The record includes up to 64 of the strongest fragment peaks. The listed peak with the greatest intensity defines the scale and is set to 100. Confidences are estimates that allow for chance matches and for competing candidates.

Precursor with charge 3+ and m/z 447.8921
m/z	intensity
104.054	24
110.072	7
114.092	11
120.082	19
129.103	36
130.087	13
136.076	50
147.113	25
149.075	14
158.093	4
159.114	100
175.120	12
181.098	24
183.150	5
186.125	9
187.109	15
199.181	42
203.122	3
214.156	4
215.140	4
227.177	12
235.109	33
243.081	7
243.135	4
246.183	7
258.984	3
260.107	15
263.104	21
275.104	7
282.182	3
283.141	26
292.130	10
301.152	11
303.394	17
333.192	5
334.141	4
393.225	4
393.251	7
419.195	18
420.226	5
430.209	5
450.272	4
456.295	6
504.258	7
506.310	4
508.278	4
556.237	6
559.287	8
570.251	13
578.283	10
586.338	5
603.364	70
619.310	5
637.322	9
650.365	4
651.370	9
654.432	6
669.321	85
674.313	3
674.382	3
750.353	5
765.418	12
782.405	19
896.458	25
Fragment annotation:
| m/z | ion |
|---|---|
| 147.113 | y1 |
| 246.183 | y2 |
| 393.251 | y3 |
| 508.278 | y4 |
| 637.322 | y5 |
| 765.418 | y6 |
| 896.458 | y7 |
| 578.283 | y9^2 |
| 187.109 | b2 |
| 129.103 | y1-18 |
| 130.087 | y1-17 |
| 619.310 | y5-18 |
| 159.114 | a2 |
| 104.054 | imm(M) |
| 120.082 | imm(F) |
Best match: SVMQMKEDFVK
Posterior probability: 99%
PTMs: none
Calculated monoisotopic mass: 1340.6468 Da
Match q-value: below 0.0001
Source protein: Ribosome-recycling factor, mitochondrial (mRRF1, Q8T0M6)
Location: 87-97
Taxon: Drosophila melanogaster
Precursor neutral mass: 1340.654 Da
Order not fixed by the main ion series: S1-V2, M3-Q4

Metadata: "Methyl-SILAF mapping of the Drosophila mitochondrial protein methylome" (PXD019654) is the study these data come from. Source species: Drosophila melanogaster. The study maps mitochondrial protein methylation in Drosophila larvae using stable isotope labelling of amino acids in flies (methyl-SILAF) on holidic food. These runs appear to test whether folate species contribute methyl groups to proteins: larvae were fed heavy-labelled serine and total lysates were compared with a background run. The sample was digested using trypsin. Note that fragmentation was by HCD.